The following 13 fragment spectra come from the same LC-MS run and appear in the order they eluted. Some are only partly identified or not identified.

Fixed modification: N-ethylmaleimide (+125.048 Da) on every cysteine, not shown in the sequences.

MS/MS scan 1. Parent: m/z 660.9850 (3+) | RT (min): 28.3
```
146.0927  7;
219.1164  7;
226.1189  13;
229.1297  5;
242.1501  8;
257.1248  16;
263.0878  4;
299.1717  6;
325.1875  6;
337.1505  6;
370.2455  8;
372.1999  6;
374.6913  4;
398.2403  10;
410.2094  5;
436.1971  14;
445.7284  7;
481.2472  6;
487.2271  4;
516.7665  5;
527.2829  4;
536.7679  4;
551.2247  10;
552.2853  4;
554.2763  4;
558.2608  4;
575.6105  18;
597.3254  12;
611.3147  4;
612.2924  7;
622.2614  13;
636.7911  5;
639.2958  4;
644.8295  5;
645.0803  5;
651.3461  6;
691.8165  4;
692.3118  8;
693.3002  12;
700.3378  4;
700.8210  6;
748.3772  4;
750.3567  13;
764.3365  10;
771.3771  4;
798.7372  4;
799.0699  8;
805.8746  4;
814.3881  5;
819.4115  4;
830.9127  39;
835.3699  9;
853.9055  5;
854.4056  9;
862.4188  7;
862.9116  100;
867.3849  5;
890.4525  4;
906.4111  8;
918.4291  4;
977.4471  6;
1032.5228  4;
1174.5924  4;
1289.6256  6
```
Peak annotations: 862.91: y17^2; 830.91: y17-CH4SO^2; 575.61: y17^3; 257.12: b3; 436.20: y3; 622.26: y5; 226.12: internal-QP; 750.36: y15^2; 693.30: y6; 551.22: y4; 764.34: y7; 835.37: y8; 854.41: y17-NH3^2; 692.31: y14-NH3^2; 906.41: y9; 372.20: y3-CH4SO; 700.82: y14^2; 977.45: y10; 337.15: b4-NH3; 325.19: internal-PQV; 853.91: y17-H2O^2; 814.39: y16^2; 229.13: a3; 644.83: b14^2; 636.79: y13^2; 691.82: y14-H2O^2; 558.26: y5-CH4SO; 805.87: y16-NH3^2; 748.38: b8-H2O; 700.34: y7-CH4SO; 771.38: y8-CH4SO; 487.23: y4-CH4SO; 918.43: y18-NH3^2; 611.31: internal-PQVQGT
Best candidate: GAQPQVQGTHAAAAAAN(deam)NM(ox)R
Assignment confidence: 98%
Competing matches: none found
Mass error: +5.0 ppm
Intensity explained: 69%
Taxon: Drosophila melanogaster
Measured neutral mass: 1979.933 Da

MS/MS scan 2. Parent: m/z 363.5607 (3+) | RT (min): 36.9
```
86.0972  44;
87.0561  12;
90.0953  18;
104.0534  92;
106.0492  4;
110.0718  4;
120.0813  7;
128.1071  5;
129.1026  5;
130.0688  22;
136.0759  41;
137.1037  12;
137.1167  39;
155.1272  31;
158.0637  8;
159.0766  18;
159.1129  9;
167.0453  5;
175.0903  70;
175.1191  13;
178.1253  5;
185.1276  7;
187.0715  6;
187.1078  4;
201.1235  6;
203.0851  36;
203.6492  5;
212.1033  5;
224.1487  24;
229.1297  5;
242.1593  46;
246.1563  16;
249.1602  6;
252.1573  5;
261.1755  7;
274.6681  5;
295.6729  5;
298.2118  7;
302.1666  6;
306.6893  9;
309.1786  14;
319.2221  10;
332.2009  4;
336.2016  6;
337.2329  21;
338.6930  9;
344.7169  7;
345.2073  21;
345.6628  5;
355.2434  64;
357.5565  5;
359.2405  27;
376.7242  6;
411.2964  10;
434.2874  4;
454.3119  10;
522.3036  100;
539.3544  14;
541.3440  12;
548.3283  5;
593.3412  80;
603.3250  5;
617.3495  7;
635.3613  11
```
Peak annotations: 355.24: y3; 242.16: y2; 86.10: imm(L/I); 137.12: y1-H2O; 155.13: y1; 224.15: b2; 337.23: b3; 309.18: b6-H2O^2; 87.06: imm(N); 541.34: y5; 635.36: b6; 454.31: y4; 319.22: b3-H2O; 617.35: b6-H2O; 376.72: y7^2; 548.33: b5; 274.67: b5^2; 357.56: p-H2O^3; 178.13: y3^2; 434.29: b4
Best candidate: SK(+8)LPNSVLSK(+8)
Assignment confidence: 99%
Competing matches: none found
Mass error: +2.8 ppm
Intensity explained: 33%
Measured neutral mass: 1087.660 Da

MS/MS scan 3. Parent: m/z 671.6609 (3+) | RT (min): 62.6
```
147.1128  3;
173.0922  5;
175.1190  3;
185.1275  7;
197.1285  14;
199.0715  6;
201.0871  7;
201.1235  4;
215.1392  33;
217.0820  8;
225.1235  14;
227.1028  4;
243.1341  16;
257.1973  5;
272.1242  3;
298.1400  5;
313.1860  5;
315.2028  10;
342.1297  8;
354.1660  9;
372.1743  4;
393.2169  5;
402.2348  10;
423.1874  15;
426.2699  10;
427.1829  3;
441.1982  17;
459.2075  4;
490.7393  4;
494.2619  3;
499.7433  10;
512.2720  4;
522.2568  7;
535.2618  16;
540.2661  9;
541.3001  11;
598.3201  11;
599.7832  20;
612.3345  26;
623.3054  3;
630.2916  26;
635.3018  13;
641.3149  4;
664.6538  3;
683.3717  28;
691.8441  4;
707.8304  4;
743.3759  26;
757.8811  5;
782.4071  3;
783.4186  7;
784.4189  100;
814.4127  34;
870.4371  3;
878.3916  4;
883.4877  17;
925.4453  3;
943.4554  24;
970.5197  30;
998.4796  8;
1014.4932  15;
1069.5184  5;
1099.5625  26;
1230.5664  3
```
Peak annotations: 814.41: y7; 743.38: y6; 630.29: y5; 943.46: y8; 599.78: b11^2; 535.26: b10^2; 1014.49: y9; 635.30: b12^2; 598.32: b5; 315.20: y3; 402.23: y4; 499.74: b9^2; 342.13: internal-PED; 998.48: b9; 1069.52: b10; 257.20: b2; 691.84: b13^2; 201.12: y2-NH3; 490.74: b9-H2O^2; 707.83: y13^2; 878.39: y16^2; 147.11: y1; 782.41: b7; 1230.57: y11; 925.45: y8-H2O; 272.12: internal-PSS
Best candidate: KKPEDPSSEAEALCSPAK isolated at M+1
Assignment confidence: 99%
Competing matches: none found
Intensity explained: 36%
Taxon: Drosophila melanogaster
Measured neutral mass: 2011.961 Da (M+1 peak)

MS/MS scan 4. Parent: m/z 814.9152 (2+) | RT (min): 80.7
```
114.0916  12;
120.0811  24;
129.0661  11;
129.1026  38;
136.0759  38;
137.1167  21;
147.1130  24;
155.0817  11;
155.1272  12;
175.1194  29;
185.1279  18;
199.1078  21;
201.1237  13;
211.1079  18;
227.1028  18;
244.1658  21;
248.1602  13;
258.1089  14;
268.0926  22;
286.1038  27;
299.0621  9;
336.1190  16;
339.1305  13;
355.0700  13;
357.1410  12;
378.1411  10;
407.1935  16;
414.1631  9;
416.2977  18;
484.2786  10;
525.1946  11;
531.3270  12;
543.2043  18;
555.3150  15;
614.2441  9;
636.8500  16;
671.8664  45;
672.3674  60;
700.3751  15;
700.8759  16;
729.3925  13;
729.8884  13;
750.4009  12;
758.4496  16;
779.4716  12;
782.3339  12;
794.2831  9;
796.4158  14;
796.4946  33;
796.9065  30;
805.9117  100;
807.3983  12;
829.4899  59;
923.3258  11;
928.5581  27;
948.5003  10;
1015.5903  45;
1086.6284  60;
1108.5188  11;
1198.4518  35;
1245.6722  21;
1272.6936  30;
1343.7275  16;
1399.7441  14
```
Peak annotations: 805.91: p-H2O^2; 1086.63: y10; 672.37: y13^2; 829.49: y7; 1015.59: y9; 1272.69: y12; 175.12: y1; 286.10: b2; 928.56: y8; 268.09: b2-H2O; 416.30: y3; 543.20: b5; 1343.73: y13; 636.85: y12^2; 758.45: y6; 258.11: a2; 729.89: y14^2 M+1; 729.39: y14^2; 339.13: b3-H2O; 357.14: b3; 782.33: b8-H2O; 531.33: y4; 525.19: b5-H2O; 129.07: internal-AG; 414.16: b4; 614.24: b6
Best candidate: (ac)-ENAGEASVANLDKLR
Assignment confidence: 70%
Competing matches: other - 30%
Measured neutral mass: 1627.816 Da

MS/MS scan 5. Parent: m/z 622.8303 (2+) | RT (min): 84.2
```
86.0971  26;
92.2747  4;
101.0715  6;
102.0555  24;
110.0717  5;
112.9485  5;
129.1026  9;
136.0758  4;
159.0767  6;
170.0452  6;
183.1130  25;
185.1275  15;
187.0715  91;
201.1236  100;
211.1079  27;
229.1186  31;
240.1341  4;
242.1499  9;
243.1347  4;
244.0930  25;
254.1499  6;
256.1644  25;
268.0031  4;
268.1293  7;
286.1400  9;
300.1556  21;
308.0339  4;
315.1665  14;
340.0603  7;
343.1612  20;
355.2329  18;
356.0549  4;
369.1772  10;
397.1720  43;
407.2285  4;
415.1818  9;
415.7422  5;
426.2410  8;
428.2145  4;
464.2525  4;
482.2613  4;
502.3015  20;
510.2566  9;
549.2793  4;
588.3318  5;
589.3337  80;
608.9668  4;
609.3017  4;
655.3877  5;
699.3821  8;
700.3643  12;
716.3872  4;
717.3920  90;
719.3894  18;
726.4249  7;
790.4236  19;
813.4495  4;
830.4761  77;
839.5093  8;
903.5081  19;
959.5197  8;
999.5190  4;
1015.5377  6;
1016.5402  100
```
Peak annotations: 201.12: a2; 1016.54: y9; 187.07: internal-GE; 717.39: y6; 589.33: y5; 830.48: y7; 397.17: b4-H2O; 229.12: b2; 211.11: b2-H2O; 86.10: imm(L/I); 256.16: y2; 102.06: a1; 300.16: internal-GEL; 502.30: y4; 355.23: y3; 185.13: y1; 700.36: y6-NH3; 510.26: b5-H2O; 415.18: b4; 242.15: internal-LQ; 286.14: b3; 959.52: y8; 699.38: y6-H2O; 268.13: b3-H2O; 101.07: imm(Q); 159.08: internal-GE-CO; 415.74: y7^2; 243.13: internal-EL; 428.21: internal-GELQ; 813.45: y7-NH3; 999.52: y9-NH3; 407.23: y7-NH3^2
Best candidate: EVGELQSFVAR(+10)
Assignment confidence: 99%
Competing matches: none found
Mass error: +1.9 ppm
Intensity explained: 77%
Taxon: Drosophila melanogaster
Measured neutral mass: 1243.646 Da

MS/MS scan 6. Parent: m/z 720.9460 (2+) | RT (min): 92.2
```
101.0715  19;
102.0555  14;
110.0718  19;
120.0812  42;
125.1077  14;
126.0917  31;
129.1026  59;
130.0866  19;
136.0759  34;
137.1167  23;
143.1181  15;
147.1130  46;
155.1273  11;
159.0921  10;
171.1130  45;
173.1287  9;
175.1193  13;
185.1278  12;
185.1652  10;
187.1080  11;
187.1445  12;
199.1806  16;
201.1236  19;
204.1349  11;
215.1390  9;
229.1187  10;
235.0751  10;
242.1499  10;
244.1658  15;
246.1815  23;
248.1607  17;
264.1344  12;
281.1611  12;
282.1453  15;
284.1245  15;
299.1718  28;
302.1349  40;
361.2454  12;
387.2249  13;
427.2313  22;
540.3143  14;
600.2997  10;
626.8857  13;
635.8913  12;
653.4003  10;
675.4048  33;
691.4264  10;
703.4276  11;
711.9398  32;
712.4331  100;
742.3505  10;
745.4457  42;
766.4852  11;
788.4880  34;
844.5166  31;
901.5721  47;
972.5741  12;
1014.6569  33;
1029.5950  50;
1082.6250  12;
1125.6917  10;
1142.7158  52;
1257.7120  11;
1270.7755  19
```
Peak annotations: 712.43: p-NH3^2; 129.10: y1-H2O; 1142.72: y10; 901.57: y8; 147.11: y1; 171.11: b1; 788.49: y7; 675.40: y6; 1014.66: y9; 711.94: p-H2O^2; 299.17: b2; 246.18: y2; 427.23: b3; 101.07: imm(Q); 201.12: internal-LS; 1270.78: y11; 130.09: y1-NH3; 143.12: a1; 282.15: b2-NH3; 540.31: b4; 626.89: y11-H2O^2; 281.16: b2-H2O; 1082.63: b9; 635.89: y11^2; 766.49: b6; 653.40: b5; 1125.69: y10-NH3; 242.15: internal-QI; 173.13: internal-LS-CO
Best candidate: (ac)-KQQILLSTQLVK
Assignment confidence: 90%
Competing matches: none found
Mass error: +4.4 ppm
Intensity explained: 55%
Measured neutral mass: 1439.877 Da

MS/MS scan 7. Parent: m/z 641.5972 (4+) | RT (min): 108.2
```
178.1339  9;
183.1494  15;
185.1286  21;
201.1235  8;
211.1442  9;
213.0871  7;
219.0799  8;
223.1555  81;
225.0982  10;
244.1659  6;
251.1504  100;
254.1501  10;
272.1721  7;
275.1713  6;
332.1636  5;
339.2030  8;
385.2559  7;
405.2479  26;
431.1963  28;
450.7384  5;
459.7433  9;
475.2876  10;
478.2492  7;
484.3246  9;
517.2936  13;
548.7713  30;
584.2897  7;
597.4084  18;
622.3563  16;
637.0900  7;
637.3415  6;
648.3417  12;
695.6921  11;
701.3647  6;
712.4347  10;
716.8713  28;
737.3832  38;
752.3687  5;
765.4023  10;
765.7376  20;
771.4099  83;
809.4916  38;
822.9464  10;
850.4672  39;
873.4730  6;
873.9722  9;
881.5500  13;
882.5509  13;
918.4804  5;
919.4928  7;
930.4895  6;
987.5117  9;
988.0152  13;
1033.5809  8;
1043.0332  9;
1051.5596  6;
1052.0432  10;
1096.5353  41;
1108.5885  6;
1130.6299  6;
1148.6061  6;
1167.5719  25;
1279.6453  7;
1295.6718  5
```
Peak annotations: 251.15: b2; 771.41: y20^3; 223.16: a2; 809.49: y7; 716.87: y12^2; 405.25: y7^2; 597.41: y5; 183.15: internal-LP-CO; 517.29: y9^2; 988.02: y17^2 M+1; 648.34: y11^2; 822.95: y14^2; 225.10: internal-SH; 765.40: b13^2; 712.43: y6; 873.97: y15^2 M+1; 987.51: y17^2; 459.74: b8^2; 211.14: internal-LP; 484.32: y4; 1043.03: y18-NH3^2; 339.20: internal-PLQ; 1033.58: y9; 385.26: y3; 213.09: internal-PD; 637.09: p-NH3^4; 272.17: y2; 478.25: y12^3; 1148.61: y10; 873.47: y15^2; 1130.63: b10; 637.34: p-NH3^4 M+1; 701.36: y18^3; 930.49: y16^2; 918.48: b8; 450.74: b8-H2O^2; 1295.67: y11
Best candidate: HLPLQNNTLVHFDSHPDLVIPR isolated at M+1
Assignment confidence: 99%
Competing matches: none found
Intensity explained: 61%
Taxon: Drosophila melanogaster
Measured neutral mass: 2562.360 Da (M+1 peak)

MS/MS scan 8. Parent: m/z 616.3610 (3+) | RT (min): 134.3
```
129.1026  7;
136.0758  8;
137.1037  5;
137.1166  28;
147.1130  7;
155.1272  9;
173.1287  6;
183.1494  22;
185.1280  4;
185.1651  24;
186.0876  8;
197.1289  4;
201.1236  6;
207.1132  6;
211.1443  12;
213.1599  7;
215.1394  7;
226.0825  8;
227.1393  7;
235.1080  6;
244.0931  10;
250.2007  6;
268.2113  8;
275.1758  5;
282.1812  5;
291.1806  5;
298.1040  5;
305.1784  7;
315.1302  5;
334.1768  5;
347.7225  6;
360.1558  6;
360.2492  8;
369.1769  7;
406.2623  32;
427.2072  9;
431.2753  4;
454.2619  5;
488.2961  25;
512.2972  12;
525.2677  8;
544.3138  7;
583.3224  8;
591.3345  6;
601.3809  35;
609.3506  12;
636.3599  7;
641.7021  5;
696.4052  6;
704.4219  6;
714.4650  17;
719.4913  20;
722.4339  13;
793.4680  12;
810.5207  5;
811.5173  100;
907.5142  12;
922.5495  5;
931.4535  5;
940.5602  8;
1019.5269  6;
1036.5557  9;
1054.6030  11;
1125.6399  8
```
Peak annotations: 811.52: y7; 601.38: y5; 406.26: y7^2; 137.12: y1-H2O; 488.30: y4; 183.15: internal-PI-CO; 714.47: y6; 722.43: b6; 211.14: internal-PI; 793.47: b7; 512.30: b4; 609.35: b5; 907.51: b8; 1054.60: y9; 244.09: internal-NE; 155.13: y1; 1036.56: b9; 1125.64: y10; 186.09: internal-AN; 136.08: imm(Y); 226.08: internal-NE-H2O; 268.21: y2; 525.27: internal-PIANE; 940.56: y8; 544.31: internal-PILGY; 305.18: b5^2; 591.33: b5-H2O; 704.42: b6-H2O; 1019.53: b9-NH3; 360.16: internal-DFP; 250.20: b2; 282.18: internal-PIA; 454.26: b8^2; 922.55: y8-H2O; 334.18: internal-LGY; 315.13: internal-ANE; 185.13: internal-IA; 431.28: y3
Best candidate: LK(+8)DFPIANEPILGYLK(+8)
Assignment confidence: 99%
Competing matches: none found
Mass error: +2.0 ppm
Intensity explained: 72%
Taxon: Drosophila melanogaster
Measured neutral mass: 1846.061 Da

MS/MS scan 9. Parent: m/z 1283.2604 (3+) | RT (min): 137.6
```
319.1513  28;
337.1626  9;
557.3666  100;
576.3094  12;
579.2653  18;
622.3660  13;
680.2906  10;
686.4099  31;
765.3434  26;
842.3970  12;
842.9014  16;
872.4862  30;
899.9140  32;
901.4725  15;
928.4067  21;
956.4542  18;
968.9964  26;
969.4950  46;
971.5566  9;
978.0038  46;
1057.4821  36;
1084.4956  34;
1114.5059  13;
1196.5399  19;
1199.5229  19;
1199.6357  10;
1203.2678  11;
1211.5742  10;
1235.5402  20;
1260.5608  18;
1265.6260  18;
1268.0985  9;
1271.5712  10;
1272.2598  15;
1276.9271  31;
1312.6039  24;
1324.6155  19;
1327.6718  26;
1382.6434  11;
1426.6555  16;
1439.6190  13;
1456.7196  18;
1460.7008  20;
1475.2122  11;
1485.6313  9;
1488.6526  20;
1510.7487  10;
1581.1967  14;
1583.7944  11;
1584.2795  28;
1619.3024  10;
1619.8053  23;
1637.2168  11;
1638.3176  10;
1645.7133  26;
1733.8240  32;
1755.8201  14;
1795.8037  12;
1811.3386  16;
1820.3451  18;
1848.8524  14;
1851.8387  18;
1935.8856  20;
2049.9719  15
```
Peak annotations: 557.37: y5; 1057.48: b19^2; 1084.50: b10; 1733.82: y13; 899.91: b16^2; 1276.93: p-H2O^3; 686.41: y6; 872.49: y7; 319.15: b3-H2O; 1645.71: b27^2; 765.34: b7; 1327.67: y10; 1312.60: b12; 928.41: b8; 1935.89: y15; 1199.52: b11; 1456.72: y11; 579.27: b6; 1260.56: b22^2; 956.45: b17^2; 842.90: b15^2 M+1; 1811.34: y30-NH3^2; 1426.66: b13; 1848.85: y14; 1755.82: y29^2; 1581.20: b26^2; 1114.51: b20^2; 842.40: b15^2; 1637.22: b27-NH3^2; 1268.10: y20^2; 337.16: b3; 971.56: y8
Best candidate: HAQGGQWYGVDINKEDISDNYEQCVWEPSIIK isolated at M+1
Assignment confidence: 99%
Competing matches: none found
Intensity explained: 58%
Taxon: Drosophila melanogaster
Measured neutral mass: 3846.759 Da (M+1 peak)

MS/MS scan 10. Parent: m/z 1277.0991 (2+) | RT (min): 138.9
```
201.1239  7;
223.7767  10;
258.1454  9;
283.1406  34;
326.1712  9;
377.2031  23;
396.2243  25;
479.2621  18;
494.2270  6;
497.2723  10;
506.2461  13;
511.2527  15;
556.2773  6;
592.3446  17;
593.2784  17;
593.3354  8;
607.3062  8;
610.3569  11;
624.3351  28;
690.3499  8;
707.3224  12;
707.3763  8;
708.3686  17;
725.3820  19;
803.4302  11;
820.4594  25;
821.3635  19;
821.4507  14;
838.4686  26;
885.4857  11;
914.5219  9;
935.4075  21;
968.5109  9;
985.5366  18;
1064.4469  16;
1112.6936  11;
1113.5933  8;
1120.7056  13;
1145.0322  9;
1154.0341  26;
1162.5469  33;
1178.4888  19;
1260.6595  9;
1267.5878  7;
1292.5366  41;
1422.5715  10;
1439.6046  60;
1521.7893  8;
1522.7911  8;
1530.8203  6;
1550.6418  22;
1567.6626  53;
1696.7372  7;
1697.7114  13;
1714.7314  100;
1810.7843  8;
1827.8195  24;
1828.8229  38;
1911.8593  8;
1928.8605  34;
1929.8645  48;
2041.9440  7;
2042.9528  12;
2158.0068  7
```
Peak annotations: 1714.73: y14; 1439.60: y12; 1567.66: y13; 1929.86: y16 M+1; 1292.54: y11; 1828.82: y15 M+1; 1928.86: y16; 283.14: internal-PAN; 1162.55: y20^2; 624.34: b6; 1154.03: y20-NH3^2; 838.47: b8; 396.22: internal-LPAN; 820.46: b8-H2O; 1827.82: y15; 377.20: y3; 1550.64: y13-NH3; 935.41: y8; 821.36: y7; 1178.49: y10; 725.38: b7; 985.54: b9; 593.28: y5; 1064.45: y9; 511.25: b5; 1697.71: y14-NH3; 506.25: y4; 2042.95: y17 M+1; 707.32: y6; 610.36: internal-PANLTL; 497.27: internal-PANLT; 1422.57: y12-NH3; 258.15: y2-H2O; 1260.66: b11; 968.51: b9-NH3; 326.17: b3; 607.31: b6-NH3; 1810.78: y15-NH3; 1113.59: b10; 707.38: b7-H2O; 2041.94: y17; 1267.59: p-H2O^2; 201.12: a2; 494.23: b5-NH3
Best candidate: DLPANLTLFQFNNENNNSETEK isolated at M+1
Assignment confidence: 99%
Competing matches: none found
Intensity explained: 82%
Taxon: Drosophila melanogaster
Measured neutral mass: 2552.184 Da (M+1 peak)

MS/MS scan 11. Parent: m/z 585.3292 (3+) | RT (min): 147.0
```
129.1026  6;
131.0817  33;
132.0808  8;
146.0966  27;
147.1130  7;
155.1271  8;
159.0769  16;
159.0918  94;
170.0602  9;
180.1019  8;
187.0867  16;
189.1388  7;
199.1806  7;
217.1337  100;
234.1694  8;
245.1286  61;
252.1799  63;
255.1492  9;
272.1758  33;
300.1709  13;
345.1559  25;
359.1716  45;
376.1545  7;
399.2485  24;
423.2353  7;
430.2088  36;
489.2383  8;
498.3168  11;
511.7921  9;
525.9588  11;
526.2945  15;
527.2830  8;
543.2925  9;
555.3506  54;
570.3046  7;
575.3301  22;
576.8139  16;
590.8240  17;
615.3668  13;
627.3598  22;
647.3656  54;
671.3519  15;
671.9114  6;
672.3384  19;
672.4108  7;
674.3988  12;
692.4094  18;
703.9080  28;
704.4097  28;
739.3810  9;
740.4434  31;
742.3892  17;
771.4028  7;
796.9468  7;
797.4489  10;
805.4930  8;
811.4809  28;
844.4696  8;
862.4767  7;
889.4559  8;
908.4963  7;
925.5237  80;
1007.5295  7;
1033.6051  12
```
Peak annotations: 159.09: imm(W); 647.37: y11^2; 555.35: y5; 131.08: a2; 704.41: y12^2 M+1; 703.91: y12^2; 345.16: b3; 692.41: y6; 590.82: y10^2; 159.08: b2; 615.37: y11-CH4SO^2; 1033.61: y9; 674.40: y6-H2O; 797.45: y13^2 M+1; 489.24: internal-ILM(ox)D; 805.49: y7; 796.95: y13^2; 147.11: y1; 672.41: y12-CH4SO^2 M+1; 376.15: internal-LM(ox)D; 671.91: y12-CH4SO^2; 129.10: y1-H2O
Best candidate: SAWILM(ox)DLIHPPLTK isolated at M+3
Assignment confidence: 99%
Competing matches: none found
Intensity explained: 35%
Measured neutral mass: 1752.966 Da (M+3 peak)

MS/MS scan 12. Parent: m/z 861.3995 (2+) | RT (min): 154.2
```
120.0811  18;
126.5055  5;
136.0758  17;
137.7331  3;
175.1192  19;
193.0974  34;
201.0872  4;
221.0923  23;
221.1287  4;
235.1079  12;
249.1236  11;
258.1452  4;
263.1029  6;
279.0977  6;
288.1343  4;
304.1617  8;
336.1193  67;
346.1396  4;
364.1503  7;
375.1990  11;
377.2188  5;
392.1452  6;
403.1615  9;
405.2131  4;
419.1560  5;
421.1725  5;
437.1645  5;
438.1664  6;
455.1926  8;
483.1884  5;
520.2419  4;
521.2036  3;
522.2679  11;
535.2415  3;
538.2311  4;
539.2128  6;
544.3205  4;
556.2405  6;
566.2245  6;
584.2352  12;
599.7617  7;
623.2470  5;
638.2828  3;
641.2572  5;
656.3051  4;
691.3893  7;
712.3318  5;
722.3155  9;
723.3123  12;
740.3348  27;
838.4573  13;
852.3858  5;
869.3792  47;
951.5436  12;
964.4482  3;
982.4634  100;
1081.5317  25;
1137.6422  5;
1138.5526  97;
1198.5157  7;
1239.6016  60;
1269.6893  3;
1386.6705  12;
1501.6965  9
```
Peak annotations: 1138.55: y9; 336.12: b3; 1239.60: y10; 869.38: y6; 193.10: a2; 1081.53: y8; 221.09: b2; 175.12: y1; 120.08: imm(F); 136.08: imm(Y); 723.31: y5-NH3; 584.24: b5; 1386.67: y11; 235.11: internal-DF-CO; 522.27: y4; 375.20: y3; 249.12: internal-FT; 722.32: b7-H2O; 1501.70: y12; 304.16: y2; 455.19: a4; 364.15: internal-DFT; 279.10: internal-YD; 263.10: internal-DF; 556.24: a5; 566.22: b5-H2O; 852.39: p-H2O^2; 421.17: internal-DFTG; 483.19: b4; 641.26: b6; 623.25: b6-H2O; 346.14: internal-DFT-H2O; 201.09: internal-AE; 221.13: internal-FT-CO; 405.21: internal-FTGV; 258.15: internal-TGV; 964.45: b9-H2O
Best candidate: GYDFTGVLEW(diox)FAER
Assignment confidence: 90%
Competing matches: none found
Mass error: +6.5 ppm
Intensity explained: 69%
Taxon: Drosophila melanogaster
Measured neutral mass: 1720.784 Da

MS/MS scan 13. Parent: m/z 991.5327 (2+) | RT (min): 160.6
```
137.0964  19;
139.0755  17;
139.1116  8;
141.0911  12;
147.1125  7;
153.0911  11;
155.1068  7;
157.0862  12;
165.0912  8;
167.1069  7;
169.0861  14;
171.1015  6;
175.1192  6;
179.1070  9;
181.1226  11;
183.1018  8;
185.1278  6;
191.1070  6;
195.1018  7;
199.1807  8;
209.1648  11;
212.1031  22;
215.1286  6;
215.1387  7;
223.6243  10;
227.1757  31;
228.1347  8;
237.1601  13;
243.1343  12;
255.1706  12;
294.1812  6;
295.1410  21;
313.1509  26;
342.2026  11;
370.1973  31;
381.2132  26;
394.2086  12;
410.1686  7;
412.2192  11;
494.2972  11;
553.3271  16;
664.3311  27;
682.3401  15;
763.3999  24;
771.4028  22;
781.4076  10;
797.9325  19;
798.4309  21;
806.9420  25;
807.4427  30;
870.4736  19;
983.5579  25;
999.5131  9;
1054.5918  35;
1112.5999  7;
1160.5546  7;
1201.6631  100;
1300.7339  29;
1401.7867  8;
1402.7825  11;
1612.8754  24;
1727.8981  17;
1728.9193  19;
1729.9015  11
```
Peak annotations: 1201.66: y10; 1054.59: y9; 370.20: b3; 227.18: a2; 807.44: y14^2 M+1; 1300.73: y11; 664.33: b6-H2O; 313.15: internal-PNT; 381.21: y3; 983.56: y8; 806.94: y14^2; 1612.88: y14; 763.40: b7-H2O; 212.10: internal-PN; 771.40: y6; 295.14: internal-PNT-H2O; 798.43: y14-NH3^2; 797.93: y14-H2O^2; 870.47: y7; 1727.90: y15; 682.34: b6; 237.16: b2-H2O; 255.17: b2; 342.20: a3; 494.30: y4; 1402.78: y12 M+1; 412.22: internal-PNTV; 781.41: b7; 999.51: b9; 1401.79: y12; 147.11: y1; 1112.60: b10; 185.13: internal-AL; 294.18: y2
Best candidate: (ac)-VLDPNTVFALVNYISFK
Assignment confidence: 85%
Competing matches: other - 15%
Mass error: -2.6 ppm
Intensity explained: 70%
Taxon: Bos taurus
Measured neutral mass: 1981.051 Da

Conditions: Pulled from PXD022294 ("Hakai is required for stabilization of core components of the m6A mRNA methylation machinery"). Sample species: Drosophila melanogaster. Sample conditions: strain: S2R+; material: cells; silac mix: Hakai knockdown (heavy) vs lacZ control knockdown (light), forward. The digestion used trypsin. Instrument used: Q Exactive Plus. Fragmentation used: HCD.